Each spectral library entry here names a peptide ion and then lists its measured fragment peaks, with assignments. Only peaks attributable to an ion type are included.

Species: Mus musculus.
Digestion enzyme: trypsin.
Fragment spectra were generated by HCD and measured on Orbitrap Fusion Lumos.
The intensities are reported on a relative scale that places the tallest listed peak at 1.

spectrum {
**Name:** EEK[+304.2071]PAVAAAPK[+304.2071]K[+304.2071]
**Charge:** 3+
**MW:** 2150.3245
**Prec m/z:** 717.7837
169.097/0.15 "internal-PA"
268.166/0.12 "internal-PAV"
305.215/0.28 "intact tag"
339.203/0.09 "internal-PAVA"
451.320/0.40 "y(1)"
479.780/0.11 "b(6)(2+)"
490.842/0.70 "y(3)(2+)"
515.299/0.10 "b(7)(2+)"
526.361/0.32 "y(4)(2+)"
550.820/0.08 "b(8)(2+)"
561.880/0.12 "y(5)(2+)"
597.397/0.25 "y(6)(2+)"
631.757/0.17 "y(10)(3+)"
646.930/0.08 "y(7)(2+)"
663.401/0.13 "a(3)"
673.389/0.17 "b(3)-H2O"
691.396/0.76 "b(3)"
711.780/0.25 "precursor-H2O(3+)"
730.976/0.32 "y(9)(2+)"
841.477/0.09 "b(5)-H2O"
958.552/0.24 "b(6)"
980.677/1.00 "y(3)"
1029.593/0.19 "b(7)"
1051.714/0.27 "y(4)"
1100.630/0.23 "b(8)"
1122.749/0.24 "y(5)"
1171.667/0.32 "b(9)"
1193.790/0.31 "y(6)"
1460.946/0.12 "y(9)"
}
Probability correct: 99%

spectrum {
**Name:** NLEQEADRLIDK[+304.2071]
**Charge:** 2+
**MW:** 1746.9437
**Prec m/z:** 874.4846
200.139/0.15 "a(2)"
228.134/0.11 "b(2)"
240.098/0.03 "internal-EQ-H2O"
258.109/0.02 "internal-EQ"
305.215/0.10 "intact tag"
357.178/0.06 "b(3)"
451.320/0.39 "y(1)"
498.303/0.07 "internal-DRLI"
566.348/0.15 "y(2)"
567.844/0.08 "y(7)(2+)"
614.278/0.04 "b(5)"
679.431/0.11 "y(3)"
696.394/0.15 "y(9)(2+)"
760.916/0.03 "y(10)(2+)"
792.510/0.11 "y(4)"
817.460/0.04 "y(11)(2+)"
865.475/0.08 "precursor-H2O(2+)"
865.967/0.41 "precursor-NH3(2+)"
931.593/0.03 "y(5)-NH3"
939.415/0.04 "b(8)-NH3"
948.614/0.05 "y(5)"
956.443/0.09 "b(8)"
1046.610/0.03 "y(6)-NH3"
1069.533/0.02 "b(9)"
1117.652/0.03 "y(7)-NH3"
1154.617/0.05 "a(10)"
1182.609/0.06 "b(10)"
1280.613/0.15 "b(11)-NH3"
1297.639/1.00 "b(11)"
1520.822/0.03 "y(10)"
}
Probability correct: 99%

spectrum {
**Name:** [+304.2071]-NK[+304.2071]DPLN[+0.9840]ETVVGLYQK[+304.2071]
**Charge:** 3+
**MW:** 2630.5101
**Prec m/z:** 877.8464
136.076/0.12 "imm(Y)"
201.125/0.04 "internal-TV"
305.215/0.23 "intact tag"
326.171/0.05 "internal-DPL"
363.211/0.03 "y(3)-NH3(2+)"
419.258/0.16 "b(1)"
426.284/0.05 "b(2)(2+)"
451.320/0.64 "y(1)"
483.798/1.00 "b(3)(2+)"
562.354/0.14 "y(2)-NH3"
579.380/0.50 "y(2)"
588.866/0.16 "b(5)(2+)"
646.379/0.57 "b(6)(2+)"
710.901/0.28 "b(7)(2+)"
742.444/0.49 "y(3)"
752.421/0.30 "b(8)-H2O(2+)"
761.425/0.79 "b(8)(2+)"
801.954/0.18 "b(9)-H2O(2+)"
810.959/0.38 "b(9)(2+)"
851.562/0.04 "b(2)"
855.530/0.13 "y(4)"
860.493/0.18 "b(10)(2+)"
889.005/0.26 "b(11)(2+)"
912.550/0.59 "y(5)"
945.550/0.05 "b(12)(2+)"
946.050/0.06 "b(12)(2+) isotope"
966.588/0.30 "b(3)"
1011.617/0.32 "y(6)"
1110.684/0.06 "y(7)"
1291.744/0.07 "b(6)"
1340.775/0.03 "y(9)"
1420.796/0.04 "b(7)"
1665.943/0.05 "y(12)"
1666.938/0.07 "y(12) isotope"
}
Probability correct: 99%

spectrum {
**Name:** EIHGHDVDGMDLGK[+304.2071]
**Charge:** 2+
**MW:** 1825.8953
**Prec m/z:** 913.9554
110.071/0.77 "imm(H)"
195.088/0.62 "internal-HG"
253.093/0.23 "internal-HD"
305.215/0.13 "intact tag"
310.115/0.36 "internal-GHD"
362.182/0.45 "b(3)-H2O"
380.193/0.67 "b(3)"
409.184/0.20 "internal-GHDV"
437.215/0.24 "b(4)"
447.174/0.21 "internal-HGHD"
451.321/0.34 "y(1)"
508.342/0.78 "y(2)"
546.281/0.30 "a(5)"
556.261/0.19 "b(5)-H2O"
574.274/0.15 "b(5)"
621.427/0.87 "y(3)"
671.289/0.34 "b(6)-H2O"
689.301/0.38 "b(6)"
695.852/0.16 "y(10)(2+)"
736.454/0.36 "y(4)"
760.376/0.12 "a(7)"
770.359/0.14 "b(7)-H2O"
783.885/0.18 "y(12)-H2O(2+)"
788.369/0.29 "b(7)"
792.894/0.43 "y(12)(2+)"
867.490/0.16 "y(5)"
885.387/0.27 "b(8)-H2O"
903.397/0.42 "b(8)"
904.955/0.27 "precursor-H2O(2+)"
924.514/1.00 "y(6)"
1039.541/0.66 "y(7)"
1138.614/0.26 "y(8)"
1188.476/0.34 "b(11)-H2O"
1206.492/0.14 "b(11)"
1253.635/0.29 "y(9)"
1376.583/0.12 "b(13)"
1390.699/0.29 "y(10)"
1447.714/0.16 "y(11)"
}
Probability correct: 99%